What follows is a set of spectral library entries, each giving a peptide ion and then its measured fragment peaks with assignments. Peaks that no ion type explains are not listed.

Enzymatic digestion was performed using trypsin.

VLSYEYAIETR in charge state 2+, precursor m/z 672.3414
#1 136.08 : 264 [imm. Y]
#2 158.10 : 173 [y1-NH3]
#3 175.11 : 87 [y1]
#4 185.17 : 1000 [a2]
#5 213.16 : 401 [b2]
#6 223.11 : 638 [internal SY-CO]
#7 251.10 : 452 [internal SY]
#8 259.15 : 174 [y2-NH3]
#9 276.17 : 965 [y2]
#10 282.18 : 125 [b3-H2O]
#11 293.11 : 214 [internal YE]
#12 364.15 : 110 [internal EYA]
#13 380.15 : 263 [internal SYE]
#14 388.19 : 147 [y3-NH3]
#15 405.20 : 136 [y3]
#16 501.26 : 140 [y4-NH3]
#17 518.30 : 175 [y4]
#18 543.20 : 110 [internal SYEY]
#19 572.29 : 110 [y5-NH3]
#20 589.33 : 476 [y5]
#21 752.39 : 763 [y6]
#22 863.41 : 136 [y7-H2O]
#23 881.43 : 562 [y7]
#24 1044.48 : 248 [y8]
#25 1113.53 : 159 [y9-H2O]
#26 1131.52 : 736 [y9]
#27 1244.57 : 137 [y10]
Confidence: high

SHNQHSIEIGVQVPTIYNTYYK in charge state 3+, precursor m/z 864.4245
#1 225.10 : 877 [b2]
#2 310.18 : 198 [y2]
#3 312.19 : 216 [internal PTI]
#4 337.14 : 212 [b6-H2O^2]
#5 339.15 : 275 [b3]
#6 346.14 : 215 [b6^2]
#7 380.17 : 244 [internal HNQ]
#8 393.69 : 231 [b7-H2O^2]
#9 467.19 : 449 [b4]
#10 467.21 : 1000 [b8^2]
#11 475.26 : 186 [internal PTIY]
#12 523.75 : 198 [b9^2]
#13 552.26 : 354 [b10^2]
#14 574.28 : 198 [y4]
#15 604.26 : 399 [b5]
#16 673.27 : 244 [b6-H2O]
#17 688.34 : 202 [y5]
#18 691.29 : 460 [b6]
#19 786.35 : 322 [b7-H2O]
#20 804.38 : 277 [b7]
#21 851.40 : 198 [y6]
#22 933.41 : 231 [b8]
#23 964.46 : 213 [y7]
#24 1065.50 : 169 [y8]
#25 1103.51 : 216 [b10]
#26 1162.59 : 372 [y9]
#27 1202.61 : 244 [b11]
Confidence: high

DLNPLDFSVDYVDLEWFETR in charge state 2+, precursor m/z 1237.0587
#1 229.13 : 464 [b2]
#2 276.17 : 609 [y2]
#3 326.18 : 934 [internal PLD]
#4 343.16 : 734 [b3]
#5 405.22 : 284 [y3]
#6 440.22 : 397 [b4]
#7 463.21 : 397 [internal EWF]
#8 552.28 : 665 [y4]
#9 738.37 : 331 [y5]
#10 980.50 : 1000 [y7]
#11 1095.55 : 200 [y8]
#12 1194.59 : 615 [y9]
#13 1357.63 : 397 [y10]
#14 1472.72 : 464 [y11]
#15 1473.74 : 218 [y11+i]
Confidence: high

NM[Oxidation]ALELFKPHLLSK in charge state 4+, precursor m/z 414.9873
#1 129.11 : 1000 [y1-H2O]
#2 130.09 : 371 [y1-NH3]
#3 147.12 : 500 [y1]
#4 216.14 : 352 [y2-H2O]
#5 234.15 : 704 [y2]
#6 262.08 : 354 [b2]
#7 333.13 : 352 [b3]
#8 348.20 : 601 [internal PHL]
#9 363.21 : 423 [internal KPH]
#10 460.32 : 442 [y4]
#11 510.29 : 142 [internal FKPH]
#12 597.37 : 423 [y5]
#13 676.43 : 141 [y6-H2O]
#14 694.43 : 423 [y6]
#15 805.49 : 141 [y7-NH3]
#16 822.52 : 282 [y7]
#17 969.59 : 282 [y8]
#18 1082.70 : 211 [y9]
Confidence: high

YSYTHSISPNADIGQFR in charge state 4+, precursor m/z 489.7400
#1 101.07 : 78 [imm. Q]
#2 136.08 : 381 [a1]
#3 175.12 : 189 [y1]
#4 223.11 : 173 [a2]
#5 251.11 : 156 [b2]
#6 305.17 : 140 [y2-NH3]
#7 322.19 : 142 [y2]
#8 396.16 : 94 [b3-H2O]
#9 398.17 : 78 [internal PNAD]
#10 433.22 : 79 [y3-NH3]
#11 450.25 : 78 [y3]
#12 452.20 : 94 [y8-NH3^2]
#13 507.27 : 1000 [y4]
#14 620.34 : 349 [y5]
#15 721.27 : 78 [b6-H2O]
#16 735.38 : 165 [y6]
#17 739.29 : 109 [b6]
#18 834.36 : 78 [b7-H2O]
#19 852.38 : 94 [b7]
#20 921.41 : 82 [b8-H2O]
#21 939.42 : 265 [b8]
Confidence: high